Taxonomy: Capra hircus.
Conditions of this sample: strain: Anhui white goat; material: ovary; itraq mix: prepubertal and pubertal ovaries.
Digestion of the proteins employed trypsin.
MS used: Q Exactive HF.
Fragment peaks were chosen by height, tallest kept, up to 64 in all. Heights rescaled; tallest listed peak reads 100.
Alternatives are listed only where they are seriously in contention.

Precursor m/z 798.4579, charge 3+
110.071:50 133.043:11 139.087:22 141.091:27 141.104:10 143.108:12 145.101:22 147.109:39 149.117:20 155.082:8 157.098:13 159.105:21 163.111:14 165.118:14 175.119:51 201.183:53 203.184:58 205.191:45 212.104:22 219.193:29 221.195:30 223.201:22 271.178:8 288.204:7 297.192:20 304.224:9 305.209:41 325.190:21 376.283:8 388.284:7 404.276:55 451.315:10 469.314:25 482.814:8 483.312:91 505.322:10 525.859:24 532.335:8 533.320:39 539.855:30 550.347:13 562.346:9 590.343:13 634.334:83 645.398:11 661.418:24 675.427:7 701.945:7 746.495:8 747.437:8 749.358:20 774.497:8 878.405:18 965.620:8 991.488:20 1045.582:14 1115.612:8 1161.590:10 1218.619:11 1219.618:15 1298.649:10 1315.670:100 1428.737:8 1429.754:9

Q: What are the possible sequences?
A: (itraq8)-VEK(itraq8)IPGGIIEDSC(cam)VLR
Assignment confidence: high

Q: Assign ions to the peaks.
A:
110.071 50 unknown
133.043 11 immonium C(cam)
139.087 22 unknown
141.091 27 unknown
141.104 10 unknown
143.108 12 unknown
145.101 22 unknown
147.109 39 unknown
149.117 20 unknown
155.082 8 int. PG
157.098 13 unknown
159.105 21 unknown
163.111 14 unknown
165.118 14 unknown
175.119 51 y1
201.183 53 unknown
203.184 58 unknown
205.191 45 unknown
212.104 22 int. PGG
219.193 29 unknown
221.195 30 unknown
223.201 22 unknown
271.178 8 y2-NH3
288.204 7 y2
297.192 20 unknown
304.224 9 unknown
305.209 41 unknown
325.190 21 unknown
376.283 8 a1
388.284 7 unknown
404.276 55 b1
451.315 10 unknown
469.314 25 unknown
482.814 8 unknown
483.312 91 b3++
505.322 10 a2
525.859 24 unknown
532.335 8 unknown
533.320 39 b2
539.855 30 b4++
550.347 13 unknown
562.346 9 int. EK(itraq8)
590.343 13 unknown
634.334 83 y5
645.398 11 b7++
661.418 24 unknown
675.427 7 int. EK(itraq8)I
701.945 7 b8++
746.495 8 unknown
747.437 8 unknown
749.358 20 y6
774.497 8 unknown
878.405 18 y7
965.620 8 b3
991.488 20 y8
1045.582 14 unknown
1115.612 8 unknown
1161.590 10 y10
1218.619 11 y11
1219.618 15 y11 13C
1298.649 10 y12-NH3
1315.670 100 y12
1428.737 8 y13
1429.754 9 unknown